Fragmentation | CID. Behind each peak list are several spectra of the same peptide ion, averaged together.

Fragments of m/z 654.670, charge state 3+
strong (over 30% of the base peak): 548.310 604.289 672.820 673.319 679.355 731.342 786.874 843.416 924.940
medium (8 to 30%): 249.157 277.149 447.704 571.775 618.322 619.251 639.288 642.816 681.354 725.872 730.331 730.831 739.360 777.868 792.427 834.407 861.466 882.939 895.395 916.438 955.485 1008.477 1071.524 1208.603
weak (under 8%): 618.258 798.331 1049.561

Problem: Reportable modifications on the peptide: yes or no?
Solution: No, none.

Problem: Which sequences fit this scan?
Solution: LYLLDHHDYLMPYLR - confident

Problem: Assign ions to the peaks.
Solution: 548.310 [y4], 679.355 [y5 +M], 792.427 [y6 +L], 955.485 [y7 +Y], 604.289 [y9(2+) +HD], 672.820 [y10(2+) +H], 730.331 [y11(2+) +D], 786.874 [y12(2+) +L], 843.416 [y13(2+) +L], 924.940 [y14(2+) +Y], 277.149 [b2 +LY], 777.868 [y12-18(2+)], 834.407 [y13-18(2+)], 916.438 [y14-17(2+)], 249.157 [a2], 673.319 [y10(2+) isotope], 730.831 [y11(2+) isotope], 731.342 [y11(2+) 2nd isotope]

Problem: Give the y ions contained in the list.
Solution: y4, y5, y6, y7, y9, y10, y11, y12, y13 and y14.

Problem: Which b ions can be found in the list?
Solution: b2.